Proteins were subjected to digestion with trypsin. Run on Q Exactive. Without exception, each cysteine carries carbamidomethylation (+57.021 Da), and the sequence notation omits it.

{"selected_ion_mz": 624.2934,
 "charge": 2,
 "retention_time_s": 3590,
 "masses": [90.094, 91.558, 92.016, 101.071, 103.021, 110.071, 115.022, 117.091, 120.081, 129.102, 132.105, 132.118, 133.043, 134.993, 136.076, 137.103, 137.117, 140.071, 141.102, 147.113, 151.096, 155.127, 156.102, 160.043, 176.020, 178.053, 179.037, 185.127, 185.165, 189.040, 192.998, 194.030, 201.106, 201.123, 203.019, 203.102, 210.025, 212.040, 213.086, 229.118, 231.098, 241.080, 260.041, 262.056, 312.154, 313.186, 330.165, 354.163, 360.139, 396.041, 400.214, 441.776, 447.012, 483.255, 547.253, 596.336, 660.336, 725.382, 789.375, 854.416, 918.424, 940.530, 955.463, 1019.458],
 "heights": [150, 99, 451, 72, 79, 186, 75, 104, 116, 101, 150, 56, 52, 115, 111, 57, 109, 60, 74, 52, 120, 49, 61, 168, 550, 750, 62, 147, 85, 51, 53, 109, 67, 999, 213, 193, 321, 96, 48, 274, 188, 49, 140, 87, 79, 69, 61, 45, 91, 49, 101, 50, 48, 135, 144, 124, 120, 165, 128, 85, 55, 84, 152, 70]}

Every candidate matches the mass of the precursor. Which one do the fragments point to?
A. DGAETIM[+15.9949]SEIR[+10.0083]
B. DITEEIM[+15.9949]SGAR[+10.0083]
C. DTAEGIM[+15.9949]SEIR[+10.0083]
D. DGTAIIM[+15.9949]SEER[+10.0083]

B.

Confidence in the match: 0.99
Peak identities: y1 = 185.127, y3 = 313.186, y4 = 400.214, y5 = 547.253, y6 = 660.336, y7 = 789.375, y8 = 918.424, y9 = 1019.458, b2 = 229.118, b3 = 330.165, y5-64 = 483.255, y6-64 = 596.336, y7-64 = 725.382, b3-18 = 312.154, a2 = 201.123, internal-TEE = 360.139